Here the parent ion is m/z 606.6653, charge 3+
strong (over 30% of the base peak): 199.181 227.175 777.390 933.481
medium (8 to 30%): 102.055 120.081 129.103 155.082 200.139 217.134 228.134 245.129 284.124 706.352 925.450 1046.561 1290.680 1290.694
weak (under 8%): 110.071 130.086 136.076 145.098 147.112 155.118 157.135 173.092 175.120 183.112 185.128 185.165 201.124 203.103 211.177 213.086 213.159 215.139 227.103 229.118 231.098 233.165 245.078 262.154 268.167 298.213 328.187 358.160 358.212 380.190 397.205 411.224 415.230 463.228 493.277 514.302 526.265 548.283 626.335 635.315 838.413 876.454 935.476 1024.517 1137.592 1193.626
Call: IIATEPFLGVAASHTYK (0.99)
Mods: none
Calculated mass: 1816.9723 Da
Precursor error: +1.0 ppm
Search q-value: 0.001
From protein: Branched-chain-amino-acid aminotransferase 2 (ilvK, P39576)
Protein's organism: Bacillus subtilis
Precursor neutral mass: 1816.974 Da
Order not fixed by the main ion series: T4-E5, T15-Y16
Explained peaks:
199.181: a2
933.481: y9
777.390: y7
227.175: b2
217.134: int(PF-CO)
245.129: int(PF)
1046.561: y10
120.081: imm(F)
1290.680: y12
155.082: int(AT-H2O)
706.352: y6
228.134: int(GVA)
129.103: y1-H2O
102.055: imm(E)
173.092: int(AT)
358.212: int(PFL)
876.454: y8
411.224: y3
147.112: y1
110.071: imm(H)
548.283: y4
635.315: y5
380.190: y7-H2O^2
1193.626: y11
231.098: int(TE)
145.098: int(AT-CO)
213.086: int(TE-H2O)
514.302: int(PFLGV)
130.086: y1-NH3
203.103: int(TE-CO)
185.128: int(IA)
136.076: imm(Y)
298.213: b3
157.135: int(IA-CO)
227.103: int(EP)

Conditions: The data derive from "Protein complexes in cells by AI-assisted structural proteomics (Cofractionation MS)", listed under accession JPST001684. This one is from Bacillus subtilis subsp. subtilis str. 168. Experimental condition: strain: 168. Cleavage enzyme: trypsin. The measurements were made on Q Exactive.